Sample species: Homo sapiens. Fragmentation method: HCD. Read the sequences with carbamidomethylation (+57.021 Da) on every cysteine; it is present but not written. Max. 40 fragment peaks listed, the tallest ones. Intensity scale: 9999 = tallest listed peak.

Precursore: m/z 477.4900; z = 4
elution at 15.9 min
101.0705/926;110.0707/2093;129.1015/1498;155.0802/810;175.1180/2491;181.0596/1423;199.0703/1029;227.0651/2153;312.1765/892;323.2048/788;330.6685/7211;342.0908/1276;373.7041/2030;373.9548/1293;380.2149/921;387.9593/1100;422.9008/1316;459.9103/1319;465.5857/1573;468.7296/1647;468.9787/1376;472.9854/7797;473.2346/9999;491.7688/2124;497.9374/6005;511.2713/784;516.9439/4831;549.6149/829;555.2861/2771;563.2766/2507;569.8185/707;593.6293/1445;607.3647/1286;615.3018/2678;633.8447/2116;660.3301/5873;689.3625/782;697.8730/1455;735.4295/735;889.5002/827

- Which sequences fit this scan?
  QDDGPQQRPPKPGGHHR
Confidence: near certain

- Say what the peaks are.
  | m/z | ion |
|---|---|
| 101.07 | a1 |
| 110.07 | imm. H |
| 155.08 | GP internal |
| 175.12 | y1 |
| 227.07 | b2-NH3 |
| 312.18 | y2 |
| 323.20 | PPK internal |
| 330.67 | y6^2+ |
| 342.09 | b3-NH3 |
| 380.21 | y10^3+ |
| 387.96 | y14^4+ |
| 422.90 | y11^3+ |
| 465.59 | y12^3+ |
| 472.99 | p-H2O^4+ |
| 473.23 | p-NH3^4+ |
| 491.77 | y9^2+ |
| 497.94 | y13^3+ |
| 516.94 | y14^3+ |
| 555.29 | y15^3+ |
| 563.28 | y5 |
| 569.82 | y10^2+ |
| 593.63 | y16^3+ |
| 615.30 | b11-H2O^2+ |
| 633.84 | y11^2+ |
| 660.33 | y6 |
| 689.36 | y12-NH3^2+ |
| 697.87 | y12^2+ |